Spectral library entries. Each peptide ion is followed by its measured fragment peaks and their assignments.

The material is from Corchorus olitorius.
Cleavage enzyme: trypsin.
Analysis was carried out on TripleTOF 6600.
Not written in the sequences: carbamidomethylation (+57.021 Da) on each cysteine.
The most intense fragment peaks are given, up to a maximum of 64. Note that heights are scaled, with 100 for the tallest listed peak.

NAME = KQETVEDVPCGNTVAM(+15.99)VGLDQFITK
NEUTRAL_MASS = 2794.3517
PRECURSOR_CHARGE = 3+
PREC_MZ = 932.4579
m/z (Th)	Relative	ion
219.089	5
230.081	3
230.114	2
240.149	2
248.157	5	y2+
254.166	2
257.143	2
258.090	3	int. PC
315.118	4
318.138	2
332.142	2
361.250	5	y3+
375.163	2	int. AM(+15.99)VG
386.202	2	b3+
389.223	2
401.158	2
429.156	5	int. PCGN
436.240	2
445.189	2	int. TVED
446.203	2
469.204	3
486.227	3
487.210	3
508.305	4	y4+
512.195	9
530.192	4	int. PCGNT
586.313	2	b5+
589.277	2
601.285	2
612.264	2
618.359	5	y5-H2O+
629.276	2	int. PCGNTV
674.336	3
682.311	3
715.347	5	b6+
720.823	2	b13-H2O++
748.369	2
751.405	6	y6+
829.440	2
830.399	13	b7+
855.390	2
864.475	2	y7+
901.489	4
911.429	3	b8-H2O+
921.497	64	y8+
924.969	2	y17-H2O++
929.448	100	b8+
1020.568	8	y9+
1079.517	2
1103.554	4
1167.594	4	y10+
1168.580	3	y10+ M+1
1168.656	2
1174.626	8	y11-CH4SO+
1174.693	4
1175.677	3
1238.645	11	y11+
1243.548	3	b11+
1244.577	3
1273.715	2	y12-CH4SO+
1274.741	3
1337.711	2	y12+
1458.663	2	b13+
1558.703	3
END
Chance of being right: 99%

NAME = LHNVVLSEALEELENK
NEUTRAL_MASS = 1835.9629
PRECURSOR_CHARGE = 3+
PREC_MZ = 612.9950
m/z (Th)	Relative	ion
215.147	6
217.084	9	int. SE
237.128	4
243.138	6	y4-H2O++
261.158	20	y2+
262.149	3
268.169	4
277.157	5
288.102	5
288.149	4
347.184	3	b3-H2O+
351.178	15	int. HNV
354.164	8
357.178	5	int. LEN
372.195	13	y3-H2O+
373.180	5	y3-NH3+
390.197	8	y3+
436.281	3
437.757	5	b8-H2O++
460.291	3
464.252	17	b4+
464.299	8
470.210	3
482.283	5	b9++
497.315	3
503.285	7	y4+
528.312	3
535.338	6	a5+
563.325	18	b5+
563.372	8
572.353	3
579.285	3
632.300	7
632.342	20	y5+
650.378	8
664.352	4
676.405	15	b6+
676.446	5
680.362	6
683.320	4
730.399	3
734.435	4
743.350	12	y6-H2O+
745.432	4	b7-H2O+
746.456	5
761.365	100	y6+
762.357	11	y6+ M+1
791.379	7
793.419	3
863.420	4
864.485	5
874.451	30	y7+
874.499	16	b8-H2O+
875.437	7	b8-NH3+
892.488	18	b8+
945.507	29	y8+
946.467	7	b9-NH3+
946.536	3
963.532	31	b9+
1056.539	3	y9-H2O+
1074.479	4
1074.549	3	y9+
1125.500	7
1161.576	8	y10+
END
Chance of being right: 99%

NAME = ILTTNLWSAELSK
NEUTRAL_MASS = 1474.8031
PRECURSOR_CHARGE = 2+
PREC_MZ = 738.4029
m/z (Th)	Relative	ion
200.140	1
203.111	4
207.107	2
215.137	2
227.179	5	b2+
261.156	2
279.148	2
282.183	2
324.162	100
325.175	3
325.211	1
329.167	1
344.190	1
352.160	16
365.215	2
395.224	2
402.253	2
412.259	1
429.236	1
430.230	2	int. LTTN
442.259	1
456.182	1
465.256	2
476.266	2	y4+
480.291	2
498.292	2
506.270	1
508.281	2
526.274	2	b5-NH3+
526.325	1
547.316	2	y5+
579.322	1
593.299	2
594.321	1
602.314	26
603.338	2
632.306	1
634.345	6	y6+
664.804	1
666.339	1
667.323	1
673.351	4	y12-NH3++
673.396	2
802.426	2	y7-H2O+
814.448	2
820.416	17	y7+
883.491	46
884.460	2
884.523	2
933.477	3	y8+
933.540	1
934.495	2	y8+ M+1
934.561	1
993.531	1
994.517	4
1011.532	2
1012.553	1
1047.533	4	y9+
1050.567	1
1125.646	2
1148.575	8	y10+
1148.670	1
1231.698	1
1249.644	14	y11+
END
Chance of being right: 99%